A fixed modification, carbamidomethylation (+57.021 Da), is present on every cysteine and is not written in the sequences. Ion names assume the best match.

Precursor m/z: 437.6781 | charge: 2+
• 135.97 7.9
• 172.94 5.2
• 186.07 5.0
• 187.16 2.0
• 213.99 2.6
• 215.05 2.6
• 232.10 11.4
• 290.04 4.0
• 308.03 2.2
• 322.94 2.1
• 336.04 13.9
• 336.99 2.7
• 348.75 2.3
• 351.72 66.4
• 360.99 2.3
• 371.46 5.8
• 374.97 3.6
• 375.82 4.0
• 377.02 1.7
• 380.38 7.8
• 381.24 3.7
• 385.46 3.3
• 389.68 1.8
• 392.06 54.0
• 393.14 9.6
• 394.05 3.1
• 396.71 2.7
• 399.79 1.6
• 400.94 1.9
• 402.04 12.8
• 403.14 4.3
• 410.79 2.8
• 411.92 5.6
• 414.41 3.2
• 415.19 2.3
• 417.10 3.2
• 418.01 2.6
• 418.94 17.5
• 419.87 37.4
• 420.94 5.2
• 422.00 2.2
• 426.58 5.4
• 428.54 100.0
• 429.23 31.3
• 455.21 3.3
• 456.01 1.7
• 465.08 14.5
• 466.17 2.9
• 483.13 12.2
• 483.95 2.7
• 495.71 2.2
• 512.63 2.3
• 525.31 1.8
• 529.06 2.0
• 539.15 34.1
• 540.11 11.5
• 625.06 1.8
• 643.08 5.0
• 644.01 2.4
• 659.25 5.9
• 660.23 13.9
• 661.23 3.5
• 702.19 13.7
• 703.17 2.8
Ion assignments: 232.10 is y2+, 392.06 is y3+, 539.15 is y4+, 702.19 is y5+, 351.72 is y5++, 172.94 is b2+, 336.04 is b3+, 483.13 is b4+, 643.08 is b5+, 465.08 is b4-H2O+, 308.03 is a3+, 428.54 is p-H2O++, 135.97 is Y immonium, 393.14 is y3+ isotope, 466.17 is b4-H2O+ isotope, 483.95 is b4+ isotope, 540.11 is y4+ isotope, 644.01 is b5+ isotope, 703.17 is y5+ isotope
Possible identities: {"GDYFCGR": 0.95}
Mods: only the fixed ones; Chemical formula: C37H51N11O12S; Theoretical neutral mass: 873.3439 Da; Mass error: -2.6 ppm; Explained intensity: 61%

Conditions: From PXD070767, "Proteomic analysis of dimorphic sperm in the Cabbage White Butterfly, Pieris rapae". Source species: Pieris rapae rapae. Sample conditions: health: wild-caught adult male. Digestion: trypsin. Tandem mass spectra were obtained on Orbitrap Fusion Lumos by means of CID fragmentation. Fragment masses are of low resolution, good to about 0.5 m/z.